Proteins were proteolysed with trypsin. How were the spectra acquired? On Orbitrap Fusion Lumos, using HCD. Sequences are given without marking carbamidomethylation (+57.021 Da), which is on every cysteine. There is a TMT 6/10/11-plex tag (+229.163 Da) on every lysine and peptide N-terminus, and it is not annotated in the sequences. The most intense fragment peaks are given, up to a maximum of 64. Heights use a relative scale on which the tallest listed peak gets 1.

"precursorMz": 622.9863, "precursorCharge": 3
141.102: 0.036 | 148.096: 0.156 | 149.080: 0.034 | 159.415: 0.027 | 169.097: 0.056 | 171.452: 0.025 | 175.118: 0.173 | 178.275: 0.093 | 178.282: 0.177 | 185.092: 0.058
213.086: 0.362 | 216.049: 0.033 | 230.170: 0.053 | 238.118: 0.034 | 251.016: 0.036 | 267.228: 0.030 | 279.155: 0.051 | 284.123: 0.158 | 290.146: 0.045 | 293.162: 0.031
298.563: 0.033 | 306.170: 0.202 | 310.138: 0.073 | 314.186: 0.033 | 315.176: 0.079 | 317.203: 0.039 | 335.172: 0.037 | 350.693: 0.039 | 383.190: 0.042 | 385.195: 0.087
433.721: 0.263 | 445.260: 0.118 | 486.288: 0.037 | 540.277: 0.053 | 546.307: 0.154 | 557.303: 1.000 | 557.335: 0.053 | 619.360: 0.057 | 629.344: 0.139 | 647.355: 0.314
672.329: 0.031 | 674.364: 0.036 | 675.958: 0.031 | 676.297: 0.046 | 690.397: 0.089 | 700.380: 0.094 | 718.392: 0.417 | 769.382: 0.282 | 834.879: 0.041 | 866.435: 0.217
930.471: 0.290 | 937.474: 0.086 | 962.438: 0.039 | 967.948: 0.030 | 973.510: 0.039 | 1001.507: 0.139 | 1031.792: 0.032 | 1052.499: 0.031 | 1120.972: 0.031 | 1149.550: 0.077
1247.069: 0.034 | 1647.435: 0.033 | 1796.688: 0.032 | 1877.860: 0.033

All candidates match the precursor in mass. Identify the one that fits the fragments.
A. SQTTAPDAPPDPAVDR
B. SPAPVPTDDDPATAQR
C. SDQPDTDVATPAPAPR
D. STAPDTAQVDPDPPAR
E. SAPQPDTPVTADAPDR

Answer: A
The b and y ion matches total 19 for A, 3 for B, 2 for C, 5 for D and 3 for E.

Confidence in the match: 0.99
Peak annotations:
  175.118 y1
  290.146 y2
  557.303 y5
  279.155 y5^2
  672.329 y6
  769.382 y7
  385.195 y7^2
  866.435 y8
  433.721 y8^2
  937.474 y9
  1052.499 y10
  1149.550 y11
  317.203 b1
  445.260 b2
  546.307 b3
  647.355 b4
  718.392 b5
  930.471 b7
  1001.507 b8
  540.277 y5-17
  629.344 b4-18
  700.380 b5-18
  619.360 a4
  690.397 a5
  973.510 a8
  141.102 AP-28 internal
  169.097 AP internal
  185.092 PD-28 internal
  213.086 PD internal
  284.123 APD internal
  310.138 PPD internal
  383.190 DPAV internal
  230.170 tag ion